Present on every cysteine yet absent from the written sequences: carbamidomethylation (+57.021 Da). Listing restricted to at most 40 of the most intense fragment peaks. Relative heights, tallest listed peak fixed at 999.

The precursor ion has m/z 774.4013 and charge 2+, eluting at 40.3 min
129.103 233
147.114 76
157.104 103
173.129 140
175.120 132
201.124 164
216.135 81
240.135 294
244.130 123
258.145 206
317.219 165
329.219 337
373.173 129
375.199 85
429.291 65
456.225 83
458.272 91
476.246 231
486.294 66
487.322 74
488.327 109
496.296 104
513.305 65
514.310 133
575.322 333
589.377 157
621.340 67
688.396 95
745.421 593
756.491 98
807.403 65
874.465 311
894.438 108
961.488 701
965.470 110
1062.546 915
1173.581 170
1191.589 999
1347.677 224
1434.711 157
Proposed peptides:
1. ISGVETSEGIVTAER: near certain, 99%
Modifications: none | Chemical formula: C64H110N18O26 | Mass error: +2.7 ppm | Cleavages seen: 13 of 14 | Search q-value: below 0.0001 | Protein: D-amino acid dehydrogenase (dadA, Q579E2) | Protein positions: 234-248 | Observed mass: 1546.788 Da | Stretches of unproven order: A13-E14
Peak annotations:
129.103 233 ?
147.114 76 ?
157.104 103 ?
173.129 140 a2+
175.120 132 y1+
201.124 164 b2+
216.135 81 ?
240.135 294 b3-H2O+
244.130 123 int(SGV)
258.145 206 b3+
317.219 165 ?
329.219 337 ?
373.173 129 int(SGVE)
375.199 85 y3+
429.291 65 ?
456.225 83 ?
458.272 91 ?
476.246 231 y4+
486.294 66 ?
487.322 74 ?
488.327 109 ?
496.296 104 ?
513.305 65 ?
514.310 133 ?
575.322 333 y5+
589.377 157 ?
621.340 67 ?
688.396 95 y6+
745.421 593 y7+
756.491 98 ?
807.403 65 ?
874.465 311 y8+
894.438 108 ?
961.488 701 y9+
965.470 110 ?
1062.546 915 y10+
1173.581 170 ?
1191.589 999 y11+
1347.677 224 y13+
1434.711 157 y14+

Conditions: The biological material was derived from Brucella abortus. Conditions of this sample: strain: 104-M; material: cells. Enzyme: trypsin. MS used: Q Exactive.